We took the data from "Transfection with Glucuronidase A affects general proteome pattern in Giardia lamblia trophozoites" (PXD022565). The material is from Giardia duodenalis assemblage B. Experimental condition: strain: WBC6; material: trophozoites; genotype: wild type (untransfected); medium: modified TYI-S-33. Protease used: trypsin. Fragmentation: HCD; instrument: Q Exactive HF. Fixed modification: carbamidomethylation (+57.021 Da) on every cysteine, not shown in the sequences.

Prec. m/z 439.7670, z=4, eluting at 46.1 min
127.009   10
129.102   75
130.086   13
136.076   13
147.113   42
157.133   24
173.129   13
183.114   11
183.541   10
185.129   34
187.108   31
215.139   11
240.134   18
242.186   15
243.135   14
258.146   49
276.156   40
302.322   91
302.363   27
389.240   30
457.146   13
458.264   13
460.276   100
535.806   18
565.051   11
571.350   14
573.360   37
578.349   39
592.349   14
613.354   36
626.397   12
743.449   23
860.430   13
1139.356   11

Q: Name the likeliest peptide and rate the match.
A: KLEEIKLSEILALEK
Certainty: very strong

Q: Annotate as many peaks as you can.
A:
- y1-H2O+, 129.102
- y1-NH3+, 130.086
- y1+, 147.113
- int LA-CO, 157.133
- int LA, 185.129
- int LE-CO, 215.139
- b2+, 242.186
- int LE, 243.135
- y2-H2O+, 258.146
- y2+, 276.156
- y3+, 389.240
- y4+, 460.276
- b9++, 535.806
- y5+, 573.360
- b10++, 592.349
- b5+, 613.354

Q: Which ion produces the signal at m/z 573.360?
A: m/z 573.360 is assigned as y5+, that is, the last 5 residues (LALEK), charge 1+.

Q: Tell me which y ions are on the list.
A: y1, y2, y3, y4 and y5.

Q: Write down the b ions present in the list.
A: b2, b5, b9 and b10.

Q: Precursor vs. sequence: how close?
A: By calculation the m/z is 439.7671, which means an error of -0.3 ppm.